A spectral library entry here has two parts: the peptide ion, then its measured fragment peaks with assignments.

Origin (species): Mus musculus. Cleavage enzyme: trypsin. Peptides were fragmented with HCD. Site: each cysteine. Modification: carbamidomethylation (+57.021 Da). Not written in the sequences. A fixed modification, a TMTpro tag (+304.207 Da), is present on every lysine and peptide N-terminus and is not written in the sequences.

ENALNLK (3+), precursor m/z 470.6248
110.071=9; 120.081=4; 136.076=3; 141.066=2; 141.102=1
142.135=1; 143.138=1; 144.150=2; 145.154=2; 155.118=2
157.134=2; 158.092=1; 159.092=5; 169.106=1; 175.119=2
175.192=2; 177.199=3; 180.174=1; 183.113=4; 200.139=11 "LN-CO internal"
203.103=1; 211.108=2; 217.633=1; 228.134=5 "LN internal"; 230.171=4
232.177=3; 233.179=4; 248.194=2; 253.123=1; 253.134=1
278.659=2; 281.178=1; 287.699=1; 305.214=12 "tag ion"; 310.173=2
321.209=6; 321.648=1; 322.702=3; 323.225=7; 330.148=1
331.194=2; 332.225=20; 333.210=3; 334.223=5; 334.242=1
335.225=14; 343.642=1; 348.256=1; 351.571=2; 352.647=2
353.258=1; 376.253=1; 388.289=7; 389.214=1; 404.284=3
406.264=2 "a1"; 420.242=2; 427.729=2; 433.275=2; 434.258=15 "b1"
442.276=2; 450.253=3; 450.319=4; 451.322=77 "y1"; 456.258=2
461.202=2; 461.305=2; 461.760=1; 508.240=2; 520.308=5 "a2"
547.301=3; 548.302=67 "b2"; 550.318=1; 552.369=1; 564.406=26 "y2"
574.391=5; 575.315=1; 590.345=2; 591.345=26 "a3"; 601.331=1 "b3-H2O"
601.861=2; 602.314=2 "b3-NH3"; 603.313=2; 618.335=5; 619.340=100 "b3"
660.437=1 "y3-H2O"; 661.423=16 "y3-NH3"; 677.447=1; 678.449=27 "y3"; 685.327=1
686.278=3; 689.417=3; 704.287=4; 704.430=5 "a4"; 732.423=17 "b4"
774.509=3 "y4-NH3"; 784.347=1; 785.343=2; 803.356=2; 846.466=13 "b5"
Conf.: confident, 98%

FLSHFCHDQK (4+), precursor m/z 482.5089
120.081=32 "imm F"; 136.076=7; 165.102=5; 179.093=6; 197.103=5 "SH-CO internal"
217.118=38; 225.098=11 "SH internal"; 230.170=5; 232.177=5; 233.180=8
244.093=6 "DQ internal"; 253.093=11 "HD internal"; 257.140=5 "HF-CO internal"; 266.150=5; 270.102=5 "CH-CO internal"
277.619=6; 281.188=7; 281.679=8 "y2-NH3^2+"; 285.135=8 "HF internal"; 298.097=8 "CH internal"
300.670=6; 305.215=42 "tag ion"; 309.183=5; 336.146=6; 339.193=4 "y3-NH3^2+"
349.129=5; 354.157=4 "SHF-H2O internal"; 372.167=6 "SHF internal"; 381.235=10; 386.228=11 "b4-H2O^2+"
388.288=23; 395.233=23 "b4^2+"; 402.545=38; 411.877=7 "b7^3+"; 413.124=8 "CHD internal"
416.236=24 "y4^2+"; 418.299=6; 424.288=16 "a1"; 425.879=17 "y7^3+"; 445.166=7 "HFC internal"
450.220=34 "b8^3+"; 451.320=97 "y1"; 452.283=100 "b1"; 454.890=6 "y8^3+"; 455.895=15
468.768=11 "b5^2+"; 468.851=5; 474.002=5; 478.007=12 "precursor-H2O^4+"; 478.257=25 "precursor-NH3^4+"
478.505=21 "precursor-NH3^4+ 13C"; 492.905=10 "b9^3+"; 493.239=12 "b9^3+ 13C"; 496.252=20 "y5^2+"; 498.910=7
499.244=8; 503.279=4; 531.381=5; 534.785=11; 537.373=6 "a2"
548.783=18 "b6^2+"; 560.193=10 "FCHD internal"; 561.274=5 "y6-NH3^2+"; 561.370=4 "y2-H2O"; 562.352=29 "y2-NH3"
565.367=52 "b2"; 565.954=5; 569.786=46 "y6^2+"; 577.363=6; 579.379=39 "y2"
583.627=5; 589.299=8; 589.632=24; 601.422=13; 603.314=14
614.918=9; 615.419=43; 617.313=10 "b7^2+"; 624.404=8 "a3"; 634.389=25 "b3-H2O"
638.315=30 "y7^2+"; 652.399=80 "b3"; 672.826=10 "y8-H2O^2+"; 674.826=38 "b8^2+"; 681.832=28 "y8^2+"
688.251=4; 694.406=29 "y3"; 697.252=7; 738.374=12 "y9^2+"; 739.366=5
739.432=4; 747.862=6; 784.284=6; 789.459=12 "b4"; 811.907=11
831.465=12 "y4"; 936.527=7 "b5"; 978.429=5; 991.496=8 "y5"; 1096.557=5 "b6"
Conf.: confident, 99%

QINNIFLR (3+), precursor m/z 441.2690
120.081=14 "imm F"; 136.076=2; 155.118=2; 156.113=3; 158.093=5 "y1-NH3"
166.086=2; 175.119=34 "y1"; 183.113=3; 184.072=4; 195.040=3
198.149=2; 200.139=8; 203.143=4; 212.067=8; 217.140=2
228.134=8; 229.093=8; 230.170=4; 232.177=4; 233.165=9
244.210=2; 248.194=2; 251.172=13; 261.160=4; 271.177=7 "y2-NH3"
274.691=2; 280.129=4; 288.203=21 "y2"; 297.156=2; 304.211=2
304.230=2; 305.215=28 "tag ion"; 314.676=5; 322.241=13; 325.151=6
330.212=3; 342.177=3 "INN internal"; 371.724=2; 375.203=2 "NIF internal"; 379.212=5
387.725=4; 388.288=7; 390.304=13; 393.213=4; 404.730=2
405.278=11 "a1"; 413.243=2; 417.296=8; 418.247=5 "y3-NH3"; 418.298=72
432.270=5; 433.273=100 "b1"; 435.272=63 "y3"; 450.318=13; 451.320=96
475.321=2; 503.388=2; 517.368=2; 518.363=5 "a2"; 522.358=3
529.331=4 "b2-NH3"; 530.380=4; 531.383=37; 535.286=3; 546.358=23 "b2"
548.357=15 "y4"; 549.380=6; 558.341=3; 564.405=10; 588.405=5
617.431=3; 628.343=2; 630.452=3; 631.455=7; 644.424=4
644.468=3; 645.373=7 "y5-NH3"; 645.425=35; 645.470=4; 660.400=17 "b3"
661.422=8; 662.399=26 "y5"; 671.405=3; 678.448=3; 701.489=3
731.473=7; 742.388=7; 742.442=10; 746.447=3 "a4"; 757.416=12 "b4-NH3"
758.468=3; 759.414=12 "y6-NH3"; 759.469=37; 770.383=2; 774.443=22 "b4"
775.460=5; 776.442=16 "y6"; 787.410=10; 855.472=4; 872.496=2 "y7-NH3"
Conf.: confident, 99%